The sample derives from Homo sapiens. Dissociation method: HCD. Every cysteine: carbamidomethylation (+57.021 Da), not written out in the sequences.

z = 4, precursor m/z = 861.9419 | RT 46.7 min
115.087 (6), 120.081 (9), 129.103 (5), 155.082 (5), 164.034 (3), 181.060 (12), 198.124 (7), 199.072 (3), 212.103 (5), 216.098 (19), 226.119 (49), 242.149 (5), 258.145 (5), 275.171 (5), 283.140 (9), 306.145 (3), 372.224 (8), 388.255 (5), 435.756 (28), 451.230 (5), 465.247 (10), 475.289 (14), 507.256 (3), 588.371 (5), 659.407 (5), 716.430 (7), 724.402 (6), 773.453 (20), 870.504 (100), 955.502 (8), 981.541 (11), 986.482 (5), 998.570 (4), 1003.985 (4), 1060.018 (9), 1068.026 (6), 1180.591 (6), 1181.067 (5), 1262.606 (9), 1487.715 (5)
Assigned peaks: y2 +QK = 275.17 | y3 +L = 388.26 | y4 +S = 475.29 | y5 +L = 588.37 | y6 +A = 659.41 | y7 +G = 716.43 | y8 +G = 773.45 | y9 +P = 870.50 | y9^2 = 435.76 | y10 +Q = 998.57 | b2 +SQ = 216.10 | y1-18 = 129.10 | y2-17 = 258.15 | y10-17 = 981.54 | b2-17 = 199.07 | internal PG = 155.08 | internal QP-28 = 198.12 | internal PGG = 212.10 | internal QP = 226.12 | internal LQ = 242.15 | internal QPG = 283.14 | internal TGF = 306.15 | internal QPQP = 451.23 | imm. F = 120.08
Call: SQPQPQPYAVHGHFQPTQTGFLQPGGALSLQK
Confidence in the match: 0.90
Could also be: n/a
Mods: none
Error: +0.3 ppm
Matched intensity: 76%
Protein: G protein pathway suppressor 2 (GPS2, Q13227)
Protein's organism: Homo sapiens
Neutral mass: 3443.738 Da
Order not shown by the fragments: S1-Q2, P3-L22, Q31-K32